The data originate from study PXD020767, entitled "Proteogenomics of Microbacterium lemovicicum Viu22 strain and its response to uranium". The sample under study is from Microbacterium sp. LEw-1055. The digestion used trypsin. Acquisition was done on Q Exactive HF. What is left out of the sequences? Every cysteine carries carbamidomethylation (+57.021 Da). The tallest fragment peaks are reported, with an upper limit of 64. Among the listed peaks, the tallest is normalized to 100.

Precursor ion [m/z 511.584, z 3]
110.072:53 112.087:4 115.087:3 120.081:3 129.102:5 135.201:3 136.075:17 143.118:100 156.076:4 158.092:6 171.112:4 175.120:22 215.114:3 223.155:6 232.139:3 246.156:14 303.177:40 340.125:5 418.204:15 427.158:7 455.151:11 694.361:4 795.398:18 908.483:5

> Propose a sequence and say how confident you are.
GIDSDHLTYLDAGR
Estimated confidence: 99%

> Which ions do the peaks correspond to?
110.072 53 Imm-H
112.087 4 Imm-R-NH3
115.087 3 unknown
120.081 3 unknown
129.102 5 unknown
135.201 3 unknown
136.075 17 Imm-Y
143.118 100 a2
156.076 4 unknown
158.092 6 y1-NH3
171.112 4 b2
175.120 22 y1
215.114 3 y2-NH3
223.155 6 unknown
232.139 3 y2
246.156 14 unknown
303.177 40 y3
340.125 5 int. SDH
418.204 15 y4
427.158 7 unknown
455.151 11 int. DSDH
694.361 4 unknown
795.398 18 y7
908.483 5 y8

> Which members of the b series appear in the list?
b2.